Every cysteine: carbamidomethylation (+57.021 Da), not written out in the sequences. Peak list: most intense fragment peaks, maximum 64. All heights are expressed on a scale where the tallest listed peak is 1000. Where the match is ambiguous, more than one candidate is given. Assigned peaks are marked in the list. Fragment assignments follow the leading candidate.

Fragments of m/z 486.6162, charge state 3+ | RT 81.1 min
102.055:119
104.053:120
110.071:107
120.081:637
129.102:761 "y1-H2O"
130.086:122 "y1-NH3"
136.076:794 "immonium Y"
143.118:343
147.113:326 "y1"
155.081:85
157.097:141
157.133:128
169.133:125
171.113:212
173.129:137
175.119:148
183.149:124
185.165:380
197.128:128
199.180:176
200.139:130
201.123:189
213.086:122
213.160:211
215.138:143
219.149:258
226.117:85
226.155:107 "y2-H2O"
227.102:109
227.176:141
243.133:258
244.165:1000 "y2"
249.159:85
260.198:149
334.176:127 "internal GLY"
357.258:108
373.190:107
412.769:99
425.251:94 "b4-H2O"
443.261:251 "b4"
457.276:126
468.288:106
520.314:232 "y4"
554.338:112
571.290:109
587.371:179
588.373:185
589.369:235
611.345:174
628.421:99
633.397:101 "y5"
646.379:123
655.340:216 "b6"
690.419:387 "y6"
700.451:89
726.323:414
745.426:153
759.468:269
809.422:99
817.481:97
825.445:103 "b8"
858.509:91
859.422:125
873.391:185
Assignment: SNKLPDLGLYLPK, firm
Modifications: none
Elemental formula: C68H112N16O19
Monoisotopic mass: 1456.8290 Da
Precursor mass error: -1.5 ppm
Protein match: HNH endonuclease (DWX27_03585, A0AAQ0RUC3)
Order not shown by the fragments: S1-L4, P5-D6, Y10-L11

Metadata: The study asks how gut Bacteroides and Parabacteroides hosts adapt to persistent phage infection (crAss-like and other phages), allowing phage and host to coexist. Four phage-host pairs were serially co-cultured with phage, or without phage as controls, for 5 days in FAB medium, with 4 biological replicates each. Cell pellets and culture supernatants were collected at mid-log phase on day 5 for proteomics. Enzyme: trypsin. The mass spectrometer used was Orbitrap Exploris 480, with HCD as the fragmentation method.